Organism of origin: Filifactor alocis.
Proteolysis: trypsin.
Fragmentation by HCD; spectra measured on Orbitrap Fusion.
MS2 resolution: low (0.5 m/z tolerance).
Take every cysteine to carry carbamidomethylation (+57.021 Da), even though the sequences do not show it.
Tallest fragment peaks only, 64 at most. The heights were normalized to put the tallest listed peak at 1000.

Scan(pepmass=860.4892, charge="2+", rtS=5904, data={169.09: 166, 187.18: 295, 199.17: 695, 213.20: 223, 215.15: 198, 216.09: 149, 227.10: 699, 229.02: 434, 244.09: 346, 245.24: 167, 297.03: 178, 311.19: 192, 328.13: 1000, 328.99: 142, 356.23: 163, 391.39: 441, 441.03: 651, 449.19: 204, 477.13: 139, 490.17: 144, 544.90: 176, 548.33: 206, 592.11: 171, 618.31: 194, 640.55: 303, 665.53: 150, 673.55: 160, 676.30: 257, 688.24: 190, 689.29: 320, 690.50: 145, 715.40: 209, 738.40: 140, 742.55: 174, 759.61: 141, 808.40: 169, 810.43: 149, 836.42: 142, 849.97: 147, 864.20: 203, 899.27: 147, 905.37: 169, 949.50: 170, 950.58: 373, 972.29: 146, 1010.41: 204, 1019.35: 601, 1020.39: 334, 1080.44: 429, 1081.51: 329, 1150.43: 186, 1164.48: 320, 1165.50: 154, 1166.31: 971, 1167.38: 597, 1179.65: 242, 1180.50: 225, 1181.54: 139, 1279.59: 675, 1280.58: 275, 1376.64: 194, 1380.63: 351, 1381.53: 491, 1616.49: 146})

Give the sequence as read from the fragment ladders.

In neutral form, the 2+ precursor at m/z 860.4892 has a mass of 1718.964 Da.

The y ladder begins at 19.018 (water plus a proton) and is read from the C-terminus:
y2 244.09: +225.07 = a gap, perhaps K/Q + P
y4 490.17: +246.08 = a gap, perhaps D + M, or F + V, or M(+15.99) + V
y5 618.31: +128.14 = K/Q
y6 689.29: +70.98 = A
y7 836.42: +147.13 = F
y8 949.50: +113.08 = L/I
y10 1164.48: +214.98 = a gap, perhaps K/Q + S, or N + T
y11 1279.59: +115.11 = D
y12 1380.63: +101.04 = T
The gap from the last y ion to the whole peptide (MH+) is 339.34, which corresponds to a gap of unknown composition

Reading from the N-terminal end, the b series starts at a proton (1.007):
b2 227.10: +226.09 = a gap, perhaps E + P, or L/I + L/I
b4 441.03: +213.93 = a gap, perhaps D + V, or L/I + T

From b 227.10, y 1380.63 and the neutral mass: 113.25 = L/I

Sequence with mass gaps: <226.09>LTD<214.98>LFA(K/Q)<246.08><225.07>. Any L could be I.

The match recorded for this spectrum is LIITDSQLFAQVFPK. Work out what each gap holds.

226.09 = LI (calculated 226.168)
214.98 = SQ (calculated 215.091)
246.08 = VF (calculated 246.137)
225.07 = PK (calculated 225.148)
The whole peptide comes to 1718.961 Da, against 1718.964 measured.

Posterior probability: 0.99
Annotation: a(2) at 199.17 | b(2) at 227.10 | y(2) at 244.09 | b(4) at 441.03 | y(4) at 490.17 | y(5) at 618.31 | y(11)^2+ at 640.55 | y(6) at 689.29 | y(13)-18^2+ at 738.40 | y(7) at 836.42 | y(8) at 949.50 | y(10) at 1164.48 | y(10) isotope at 1165.50 | y(11) at 1279.59 | y(11) isotope at 1280.58 | y(12) at 1380.63